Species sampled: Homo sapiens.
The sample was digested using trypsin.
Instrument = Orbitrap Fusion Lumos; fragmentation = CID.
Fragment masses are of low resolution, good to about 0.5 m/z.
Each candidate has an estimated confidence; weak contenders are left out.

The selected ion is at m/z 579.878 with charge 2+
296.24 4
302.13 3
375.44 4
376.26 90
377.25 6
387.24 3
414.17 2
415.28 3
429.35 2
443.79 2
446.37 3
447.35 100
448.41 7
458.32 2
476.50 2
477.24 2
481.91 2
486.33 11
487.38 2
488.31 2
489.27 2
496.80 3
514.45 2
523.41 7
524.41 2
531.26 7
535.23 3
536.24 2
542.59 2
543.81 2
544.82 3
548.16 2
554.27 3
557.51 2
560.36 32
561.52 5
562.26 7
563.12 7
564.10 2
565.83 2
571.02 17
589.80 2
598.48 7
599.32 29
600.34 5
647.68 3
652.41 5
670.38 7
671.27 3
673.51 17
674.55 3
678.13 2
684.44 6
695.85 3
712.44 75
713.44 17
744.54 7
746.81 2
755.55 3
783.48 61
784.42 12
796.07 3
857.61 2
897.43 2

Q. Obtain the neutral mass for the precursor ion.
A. Applying (m/z − 1.00728) × 2 yields 1157.741 Da.

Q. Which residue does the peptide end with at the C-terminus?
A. That is lysine (K).

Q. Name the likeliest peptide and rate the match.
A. MAVLALLAK[TMT6plex]
P(correct): 0.99

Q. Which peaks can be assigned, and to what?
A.
- y1 +K[TMT6plex], 376.26
- y2 +A, 447.35
- y3 +L, 560.36
- y4 +L, 673.51
- y5 +A, 744.54
- b3 +MAV, 302.13
- b4 +L, 415.28
- b5 +A, 486.33
- b6 +L, 599.32
- b7 +L, 712.44
- b8 +A, 783.48
- a4, 387.24
- a5, 458.32
- a7, 684.44
- p-H2O²⁺, 571.02
- y1+i, 377.25
- y2+i, 448.41
- b5+i, 487.38
- y3+i, 561.52
- b6+i, 600.34
- y4+i, 674.55
- b7+i, 713.44
- b8+i, 784.42